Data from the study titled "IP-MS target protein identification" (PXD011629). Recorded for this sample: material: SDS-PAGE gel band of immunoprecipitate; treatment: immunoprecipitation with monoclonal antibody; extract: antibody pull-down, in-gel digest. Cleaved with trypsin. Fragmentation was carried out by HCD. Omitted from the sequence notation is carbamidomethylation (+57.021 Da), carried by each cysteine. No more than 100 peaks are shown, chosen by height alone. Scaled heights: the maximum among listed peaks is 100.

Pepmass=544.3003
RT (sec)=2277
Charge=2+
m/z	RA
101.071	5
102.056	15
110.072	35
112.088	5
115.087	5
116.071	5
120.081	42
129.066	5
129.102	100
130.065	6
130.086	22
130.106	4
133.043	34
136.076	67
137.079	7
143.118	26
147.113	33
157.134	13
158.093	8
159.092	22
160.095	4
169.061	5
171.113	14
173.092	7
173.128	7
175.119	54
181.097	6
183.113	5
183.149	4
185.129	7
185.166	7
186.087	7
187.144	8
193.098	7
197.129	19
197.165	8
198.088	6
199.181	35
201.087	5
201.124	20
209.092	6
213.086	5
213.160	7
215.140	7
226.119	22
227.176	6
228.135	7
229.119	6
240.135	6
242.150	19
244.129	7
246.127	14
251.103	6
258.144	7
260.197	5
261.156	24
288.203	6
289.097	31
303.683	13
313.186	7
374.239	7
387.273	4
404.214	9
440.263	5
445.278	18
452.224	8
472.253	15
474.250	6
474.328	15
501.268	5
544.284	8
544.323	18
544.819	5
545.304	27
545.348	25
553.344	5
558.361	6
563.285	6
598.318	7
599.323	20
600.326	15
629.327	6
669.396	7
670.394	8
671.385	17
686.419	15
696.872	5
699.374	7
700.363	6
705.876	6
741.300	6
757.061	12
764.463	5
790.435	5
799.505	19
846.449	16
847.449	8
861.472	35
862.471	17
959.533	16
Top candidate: AGCIQLALNK (very high, 99%)
Modifications: only the fixed ones
Chemical formula: C46H82N14O14S
Calculated monoisotopic mass: 1086.5856 Da
Error: +0.4 ppm
Bonds covered: 8 of 9
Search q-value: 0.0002
From protein: Sacsin (SACS, Q9NZJ4)
Location: 3327-3336
Species: Homo sapiens
Stretches of unproven order: A1-G2
Explained peaks: 101.071 is a2, 129.066 is b2, 129.102 is y1-H2O, 130.086 is y1-NH3, 130.106 is y1-H2O isotope, 133.043 is C(cam) immonium, 147.113 is y1, 244.129 is y2-NH3, 261.156 is y2, 289.097 is b3, 374.239 is y3, 445.278 is y4, 558.361 is y5, 669.396 is y6-NH3, 686.419 is y6, 799.505 is y7, 959.533 is y8